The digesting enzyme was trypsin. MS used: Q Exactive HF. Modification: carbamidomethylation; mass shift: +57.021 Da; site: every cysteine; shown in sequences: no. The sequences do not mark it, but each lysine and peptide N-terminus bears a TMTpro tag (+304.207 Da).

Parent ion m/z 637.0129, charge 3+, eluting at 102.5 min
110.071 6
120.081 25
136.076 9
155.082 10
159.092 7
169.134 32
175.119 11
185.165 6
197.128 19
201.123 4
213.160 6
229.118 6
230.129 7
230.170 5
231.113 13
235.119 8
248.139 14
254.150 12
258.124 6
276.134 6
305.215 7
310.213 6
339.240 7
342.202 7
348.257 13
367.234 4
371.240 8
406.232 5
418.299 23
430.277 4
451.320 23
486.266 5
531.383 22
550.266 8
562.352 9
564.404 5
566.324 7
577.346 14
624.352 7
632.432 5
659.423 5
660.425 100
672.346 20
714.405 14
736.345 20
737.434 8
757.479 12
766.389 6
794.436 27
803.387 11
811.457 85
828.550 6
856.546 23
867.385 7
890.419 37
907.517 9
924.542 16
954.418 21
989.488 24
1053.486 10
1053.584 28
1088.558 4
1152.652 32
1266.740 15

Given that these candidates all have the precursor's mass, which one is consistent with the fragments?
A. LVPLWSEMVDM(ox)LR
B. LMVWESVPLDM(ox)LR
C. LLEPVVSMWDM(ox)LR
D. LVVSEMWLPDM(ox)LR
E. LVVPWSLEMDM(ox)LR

C: LLEPVVSMWDM(ox)LR. Matching the b and y ions to the spectrum gives 3 for A, 3 for B, 11 for C, 3 for D and 3 for E.

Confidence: 0.99
Matched peaks: 159.092 is W immonium, 175.119 is y1, 305.215 is intact tag, 371.240 is y3-CH4SO, 418.299 is b1, 486.266 is y4-CH4SO, 531.383 is b2, 550.266 is y4, 632.432 is a3, 660.425 is b3, 672.346 is y5-CH4SO, 736.345 is y5, 757.479 is b4, 803.387 is y6-CH4SO, 828.550 is a5, 856.546 is b5, 867.385 is y6, 890.419 is y7-CH4SO, 954.418 is y7, 989.488 is y8-CH4SO, 1053.486 is y8, 1088.558 is y9-CH4SO